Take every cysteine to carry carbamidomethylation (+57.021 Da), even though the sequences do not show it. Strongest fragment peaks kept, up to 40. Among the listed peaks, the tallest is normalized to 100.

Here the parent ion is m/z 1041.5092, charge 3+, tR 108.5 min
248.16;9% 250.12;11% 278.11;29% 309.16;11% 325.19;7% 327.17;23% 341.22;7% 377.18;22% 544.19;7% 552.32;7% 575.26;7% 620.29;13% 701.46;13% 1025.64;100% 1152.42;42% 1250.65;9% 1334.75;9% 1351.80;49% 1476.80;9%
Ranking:
#1 NYVGWPSEDDTYASADPTQPNIVQILTK (90%)
PTMs: none
Precursor mass error: +5.7 ppm
Matched intensity: 80%
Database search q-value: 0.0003
Order taken from the database: N1-Y2, G4-W5, P6-D16, P17-Q19, P20-I22, V23-L26, T27-K28
Annotated peaks: 248.16: y2, 701.46: y6, 1025.64: y9, 1351.80: y12, 278.11: b2, 377.18: b3, 620.29: b5, 250.12: a2, 309.16: internal PTQ-18, 325.19: internal PNI, 327.17: internal PTQ, 341.22: internal IVQ, 544.19: internal PSEDD, 552.32: internal PNIVQ

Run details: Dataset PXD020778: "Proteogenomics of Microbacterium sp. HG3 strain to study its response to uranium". Origin (species): Microbacterium sp. Conditions of this sample: strain: HG3. Protein cleavage by trypsin. Tandem mass spectra were obtained on Q Exactive HF.